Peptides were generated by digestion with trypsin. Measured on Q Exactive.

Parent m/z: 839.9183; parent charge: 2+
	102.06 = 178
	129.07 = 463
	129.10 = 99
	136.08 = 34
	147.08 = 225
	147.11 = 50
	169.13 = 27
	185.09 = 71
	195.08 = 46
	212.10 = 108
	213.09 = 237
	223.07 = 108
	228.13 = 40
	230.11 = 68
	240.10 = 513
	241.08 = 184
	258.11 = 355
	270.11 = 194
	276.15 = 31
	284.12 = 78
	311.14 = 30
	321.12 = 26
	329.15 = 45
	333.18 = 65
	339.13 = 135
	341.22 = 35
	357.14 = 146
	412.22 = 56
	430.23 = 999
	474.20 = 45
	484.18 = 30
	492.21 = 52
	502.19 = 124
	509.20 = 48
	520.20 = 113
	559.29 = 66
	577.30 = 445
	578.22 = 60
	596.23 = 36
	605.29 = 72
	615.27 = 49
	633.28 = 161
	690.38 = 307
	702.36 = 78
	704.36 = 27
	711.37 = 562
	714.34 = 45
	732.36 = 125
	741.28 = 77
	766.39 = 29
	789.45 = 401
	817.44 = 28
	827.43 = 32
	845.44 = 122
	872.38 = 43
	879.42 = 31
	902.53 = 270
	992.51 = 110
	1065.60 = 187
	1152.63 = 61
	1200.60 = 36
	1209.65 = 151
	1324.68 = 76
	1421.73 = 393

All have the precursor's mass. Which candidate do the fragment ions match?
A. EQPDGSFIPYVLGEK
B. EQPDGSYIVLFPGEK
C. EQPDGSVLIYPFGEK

EQPDGSYIVLFPGEK, choice B. The number of matched b and y ions is 10 for A, 15 for B and 11 for C.

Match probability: 99%
Interpreted peaks: 102.06 [a1], 129.10 [y1-H2O], 136.08 [Y immonium], 147.11 [y1], 185.09 [int PD-CO], 213.09 [int PD], 230.11 [a2], 240.10 [b2-H2O], 241.08 [b2-NH3], 258.11 [b2], 270.11 [int PDG], 276.15 [y2], 284.12 [int PGE], 333.18 [y3], 357.14 [int PDGS], 412.22 [y4-H2O], 430.23 [y4], 509.20 [b5-H2O], 520.20 [int PDGSY], 559.29 [y5-H2O], 577.30 [y5], 596.23 [b6-H2O], 633.28 [int PDGSYI], 690.38 [y6], 702.36 [y13-H2O++], 711.37 [y13++], 766.39 [y14-H2O++], 789.45 [y7], 872.38 [b8-H2O], 902.53 [y8], 1065.60 [y9], 1152.63 [y10], 1209.65 [y11], 1324.68 [y12], 1421.73 [y13]